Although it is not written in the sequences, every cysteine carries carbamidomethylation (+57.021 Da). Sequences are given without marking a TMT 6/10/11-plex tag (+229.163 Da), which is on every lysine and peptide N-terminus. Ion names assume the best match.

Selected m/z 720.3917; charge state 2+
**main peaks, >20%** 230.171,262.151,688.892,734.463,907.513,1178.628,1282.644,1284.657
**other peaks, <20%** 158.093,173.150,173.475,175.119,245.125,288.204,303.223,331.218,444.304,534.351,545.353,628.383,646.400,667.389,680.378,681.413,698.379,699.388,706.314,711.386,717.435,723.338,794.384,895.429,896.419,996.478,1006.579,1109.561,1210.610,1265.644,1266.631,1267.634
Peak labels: y1 175.119, y2 262.151, y6 723.338, y7 794.384, y8 895.429, y9 996.478, y10 1109.561, b1 331.218, b2 444.304, b3 545.353, b4 646.400, b5 717.435, b6 907.513, b7 1006.579, b9 1178.628, y1-NH3 158.093, y2-NH3 245.125, y6-NH3 706.314, b4-H2O 628.383, a1 303.223, p-H2O++ 711.386, cleaved tag 230.171
Possible peptides:
- TLTTAW(kyn)VGDSR, 90%
Precursor mass error: +4.8 ppm
Bond coverage: 9 of 10
Protein match: PPM-type phosphatase domain-containing protein (CHLRE_01g030200v5, A8HQG8)
Protein positions: 254-264
Species: Chlamydomonas reinhardtii
Observed mass: 1438.769 Da
Order not shown by the fragments: G8-D9

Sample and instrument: Organism(s): Chlamydomonas reinhardtii. Conditions of this sample: material: extracellular vesicles from culture medium. Proteins were proteolysed with trypsin. Mass spectrometer: Orbitrap Fusion. Fragmentation method: HCD.